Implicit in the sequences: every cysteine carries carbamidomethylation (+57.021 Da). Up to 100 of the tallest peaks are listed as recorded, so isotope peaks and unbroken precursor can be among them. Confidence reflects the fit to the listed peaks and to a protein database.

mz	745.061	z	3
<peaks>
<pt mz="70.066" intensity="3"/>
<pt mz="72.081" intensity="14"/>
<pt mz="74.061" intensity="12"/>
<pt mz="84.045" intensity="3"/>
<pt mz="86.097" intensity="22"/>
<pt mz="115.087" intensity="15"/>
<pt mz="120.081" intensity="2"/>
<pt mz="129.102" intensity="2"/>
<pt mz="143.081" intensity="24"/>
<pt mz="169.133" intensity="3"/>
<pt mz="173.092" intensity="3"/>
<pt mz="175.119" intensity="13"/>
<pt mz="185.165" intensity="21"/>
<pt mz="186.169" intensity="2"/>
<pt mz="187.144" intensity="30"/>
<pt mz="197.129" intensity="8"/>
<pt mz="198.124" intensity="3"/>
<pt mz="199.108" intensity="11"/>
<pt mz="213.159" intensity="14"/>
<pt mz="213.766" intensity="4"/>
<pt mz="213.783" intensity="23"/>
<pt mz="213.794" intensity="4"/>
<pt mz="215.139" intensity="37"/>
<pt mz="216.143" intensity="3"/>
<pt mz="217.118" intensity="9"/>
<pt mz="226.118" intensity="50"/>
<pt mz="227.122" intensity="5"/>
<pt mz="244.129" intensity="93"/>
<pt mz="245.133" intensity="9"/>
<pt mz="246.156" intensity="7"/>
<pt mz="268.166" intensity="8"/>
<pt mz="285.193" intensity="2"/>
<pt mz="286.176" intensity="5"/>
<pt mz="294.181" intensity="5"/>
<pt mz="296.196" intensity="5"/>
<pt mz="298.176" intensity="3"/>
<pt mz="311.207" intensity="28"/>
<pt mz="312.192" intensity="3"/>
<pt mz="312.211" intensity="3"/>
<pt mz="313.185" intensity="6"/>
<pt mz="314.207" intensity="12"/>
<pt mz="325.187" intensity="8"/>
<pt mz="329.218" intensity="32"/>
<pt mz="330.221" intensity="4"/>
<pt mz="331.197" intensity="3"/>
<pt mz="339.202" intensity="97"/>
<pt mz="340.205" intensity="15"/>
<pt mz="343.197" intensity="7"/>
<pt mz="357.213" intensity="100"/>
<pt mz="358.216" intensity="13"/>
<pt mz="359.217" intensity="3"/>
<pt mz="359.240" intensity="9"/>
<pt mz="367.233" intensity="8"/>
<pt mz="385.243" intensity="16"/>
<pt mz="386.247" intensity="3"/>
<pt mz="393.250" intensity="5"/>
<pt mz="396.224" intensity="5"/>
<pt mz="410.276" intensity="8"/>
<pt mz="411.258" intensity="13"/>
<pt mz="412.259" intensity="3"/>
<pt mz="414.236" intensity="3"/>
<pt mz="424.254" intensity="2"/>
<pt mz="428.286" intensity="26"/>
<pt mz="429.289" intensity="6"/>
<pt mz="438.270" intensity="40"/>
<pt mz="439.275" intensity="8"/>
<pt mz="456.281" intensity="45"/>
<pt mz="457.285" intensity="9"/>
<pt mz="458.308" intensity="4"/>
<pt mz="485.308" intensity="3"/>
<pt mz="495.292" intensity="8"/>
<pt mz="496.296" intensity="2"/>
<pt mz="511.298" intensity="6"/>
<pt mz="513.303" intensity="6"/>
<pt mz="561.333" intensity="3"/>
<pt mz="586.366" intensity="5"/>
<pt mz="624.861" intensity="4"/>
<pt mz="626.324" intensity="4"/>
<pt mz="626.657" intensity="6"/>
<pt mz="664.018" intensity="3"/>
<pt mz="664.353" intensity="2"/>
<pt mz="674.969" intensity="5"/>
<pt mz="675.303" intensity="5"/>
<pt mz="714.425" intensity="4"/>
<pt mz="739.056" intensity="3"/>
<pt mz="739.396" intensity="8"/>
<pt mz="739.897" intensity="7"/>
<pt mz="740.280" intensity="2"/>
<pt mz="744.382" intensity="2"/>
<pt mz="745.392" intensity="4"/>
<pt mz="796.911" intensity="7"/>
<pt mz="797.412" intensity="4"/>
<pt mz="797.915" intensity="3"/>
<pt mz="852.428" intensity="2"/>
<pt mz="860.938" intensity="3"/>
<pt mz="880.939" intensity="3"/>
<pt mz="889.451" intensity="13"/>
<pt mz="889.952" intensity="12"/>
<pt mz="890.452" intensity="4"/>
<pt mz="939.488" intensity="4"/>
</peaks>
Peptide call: AATLVGQDNDQVGHLQQVLAR
Confidence in the match: 99%
Modifications: none; Molecular formula: C94H157N31O32; Calculated monoisotopic mass: 2232.1611 Da; Explained intensity: 82%; Bonds covered: 15 of 20; From protein: Plasma membrane ATPase (CNAG_06400, J9VWK6); Order not shown by the fragments: N9-D10, Q11-V12, G13-L15
Annotation: 175.119 y1, 246.156 y2, 359.240 y3, 458.308 y4, 586.366 y5, 714.425 y6, 511.298 y9++, 624.861 y11++, 739.396 y13++, 796.911 y14++, 860.938 y15++, 889.451 y16++, 664.018 y18+++, 143.081 b2, 244.129 b3, 357.213 b4, 456.281 b5, 513.303 b6, 880.939 y16-NH3++, 226.118 b3-H2O, 339.202 b4-H2O, 438.270 b5-H2O, 495.292 b6-H2O, 852.428 b9-H2O, 115.087 a2, 329.218 a4, 428.286 a5, 485.308 a6, 739.056 p-H2O+++, 173.092 int. AT, 185.165 int. LV-CO, 187.144 int. TL-CO, 197.129 int. TL-H2O, 213.159 int. LV, 215.139 int. TL, 268.166 int. ATL-H2O, 286.176 int. ATL, 296.196 int. TLV-H2O, 314.207 int. TLV, 385.243 int. ATLV, 72.081 imm. V, 74.061 imm. T, 84.045 imm. Q-NH3, 86.097 imm. L/I, 186.169 int. LV-CO isotope, 216.143 int. TL isotope, 227.122 b3-H2O isotope, 245.133 b3 isotope, 330.221 a4 isotope, 340.205 b4-H2O isotope, 358.216 b4 isotope, 359.217 b4 2nd isotope, 386.247 int. ATLV isotope, 429.289 a5 isotope, 439.275 b5-H2O isotope, 457.285 b5 isotope, 496.296 b6-H2O isotope, 664.353 y18+++ isotope, 739.897 y13++ isotope, 797.412 y14++ isotope, 797.915 y14++ 2nd isotope, 889.952 y16++ isotope, 890.452 y16++ 2nd isotope

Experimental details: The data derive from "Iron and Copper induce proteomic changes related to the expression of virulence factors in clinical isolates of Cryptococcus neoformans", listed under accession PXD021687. The biological source of the sample is Cryptococcus neoformans VNI. Sample details: strain: clinical isolate 2807 (VNI); material: cytoplasmic protein extract of yeast cells; medium: minimal medium. Proteolytic enzyme: trypsin. MS used: Q Exactive HF.